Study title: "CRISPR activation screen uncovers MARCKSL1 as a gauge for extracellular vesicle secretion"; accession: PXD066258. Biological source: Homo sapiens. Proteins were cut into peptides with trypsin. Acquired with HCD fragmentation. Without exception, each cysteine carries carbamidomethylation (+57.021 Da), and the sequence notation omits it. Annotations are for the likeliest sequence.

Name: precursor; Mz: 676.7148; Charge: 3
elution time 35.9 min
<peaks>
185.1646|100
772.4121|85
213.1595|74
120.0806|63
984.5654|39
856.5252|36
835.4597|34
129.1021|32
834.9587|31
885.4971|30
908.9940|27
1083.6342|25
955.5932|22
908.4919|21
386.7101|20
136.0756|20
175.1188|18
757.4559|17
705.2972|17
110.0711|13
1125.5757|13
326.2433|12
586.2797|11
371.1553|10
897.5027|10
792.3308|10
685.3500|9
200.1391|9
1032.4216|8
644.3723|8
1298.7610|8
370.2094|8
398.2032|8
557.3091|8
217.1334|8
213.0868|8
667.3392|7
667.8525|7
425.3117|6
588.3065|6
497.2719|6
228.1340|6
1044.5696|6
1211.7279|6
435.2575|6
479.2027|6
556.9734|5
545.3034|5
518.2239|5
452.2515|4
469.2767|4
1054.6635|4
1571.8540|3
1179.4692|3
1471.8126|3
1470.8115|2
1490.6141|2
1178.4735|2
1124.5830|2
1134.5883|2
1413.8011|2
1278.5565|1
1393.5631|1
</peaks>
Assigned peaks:
- 175.1188: y1
- 772.4121: y6
- 386.7101: y6(2+)
- 885.4971: y7
- 984.5654: y8
- 1083.6342: y9
- 1211.7279: y10
- 1298.7610: y11
- 1470.8115: y13
- 1571.8540: y14
- 834.9587: y15(2+)
- 556.9734: y15(3+)
- 908.4919: y16(2+)
- 213.1595: b2
- 1044.5696: b10
- 185.1646: a2
- 200.1391: internal-NL-CO
- 228.1340: internal-NL
- 371.1553: internal-PTGD
- 586.2797: internal-PTGDSK
- 120.0806: Imm-F
- 557.3091: y15(3+) iso1
- 835.4597: y15(2+) iso1
- 908.9940: y16(2+) iso1
- 1471.8126: y13 iso1
Ranked matches:
1. VIFPTGDSKVVLPCNLLR: near certain, 99%
Modified residues: only the fixed ones
Monoisotopic mass: 2027.1238 Da
Error: -0.6 ppm
Share of listed intensity explained: 66%
Cleavages seen: 11 of 17
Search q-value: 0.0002
Species: Homo sapiens
Neutral mass: 2027.123 Da
Order not shown by the fragments: V1-I2, G6-D7, P13-L17